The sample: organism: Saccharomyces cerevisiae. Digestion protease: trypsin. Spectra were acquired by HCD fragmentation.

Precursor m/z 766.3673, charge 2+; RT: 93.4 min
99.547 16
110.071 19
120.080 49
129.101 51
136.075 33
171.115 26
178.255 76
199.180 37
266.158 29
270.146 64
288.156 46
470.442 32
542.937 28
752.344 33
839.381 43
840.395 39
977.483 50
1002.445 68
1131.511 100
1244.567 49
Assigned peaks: 752.344 = y(6), 839.381 = y(7) +S, 1002.445 = y(8) +Y, 1131.511 = y(9) +E, 1244.567 = y(10) +I, 288.156 = b(3) +SSI, 270.146 = b(3)-H2O, 120.080 = imm F, 136.075 = imm Y
Top candidate: SSIIEYSSVFDER (0.90)
Modifications: none; Chemical formula: C67H102N16O25; Calculated monoisotopic mass: 1530.7202 Da; Share of listed intensity explained: 55%; Precursor neutral mass: 1530.720 Da